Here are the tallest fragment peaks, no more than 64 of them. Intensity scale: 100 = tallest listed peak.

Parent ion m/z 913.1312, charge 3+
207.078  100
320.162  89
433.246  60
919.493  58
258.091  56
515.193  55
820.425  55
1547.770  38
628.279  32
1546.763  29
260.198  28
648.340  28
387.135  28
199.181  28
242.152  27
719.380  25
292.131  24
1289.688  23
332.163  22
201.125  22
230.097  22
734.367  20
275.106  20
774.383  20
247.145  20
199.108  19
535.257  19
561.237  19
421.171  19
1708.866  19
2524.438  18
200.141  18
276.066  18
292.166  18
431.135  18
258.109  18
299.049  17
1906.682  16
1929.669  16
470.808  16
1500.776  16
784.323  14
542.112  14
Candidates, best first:
* [Carbamyl]-YLLQYQEPIPC[Carbamidomethyl]EQLVTALC[Carbamidomethyl]DIK (confidence 90%)
Calculated mass: 2736.3503 Da
Share of listed intensity explained: 72%
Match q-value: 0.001
Species: Homo sapiens
Assigned peaks:
207.078  100 b1
320.162  89 b2
433.246  60 b3
919.493  58 y8
258.091  56 internal PC[Carbamidomethyl]
515.193  55 internal PC[Carbamidomethyl]EQ
820.425  55 y7
1547.770  38 y13 isotope
628.279  32 internal PC[Carbamidomethyl]EQL
1546.763  29 y13
260.198  28 y2
648.340  28 y5
387.135  28 internal PC[Carbamidomethyl]E
199.181  28 unassigned
242.152  27 internal LQ
719.380  25 y6
292.131  24 internal QY
1289.688  23 y11
332.163  22 unassigned
201.125  22 internal VT
230.097  22 internal PC[Carbamidomethyl]-CO
734.367  20 unassigned
275.106  20 unassigned
774.383  20 unassigned
247.145  20 unassigned
199.108  19 unassigned
535.257  19 y4
561.237  19 unassigned
421.171  19 internal YQE
1708.866  19 unassigned
2524.438  18 unassigned
200.141  18 unassigned
276.066  18 internal C[Carbamidomethyl]D
292.166  18 a2
431.135  18 unassigned
258.109  18 internal QE
299.049  17 unassigned
1906.682  16 unassigned
1929.669  16 unassigned
470.808  16 unassigned
1500.776  16 unassigned
784.323  14 unassigned
542.112  14 unassigned

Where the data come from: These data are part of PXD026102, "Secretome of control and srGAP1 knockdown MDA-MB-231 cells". Derived from Homo sapiens. Recorded for this sample: strain: MDA-MB-231; material: conditioned medium (secretome); health: breast cancer; time: 48 h conditioning. Enzyme used for proteolysis: trypsin. The instrument in this experiment was Q Exactive HF.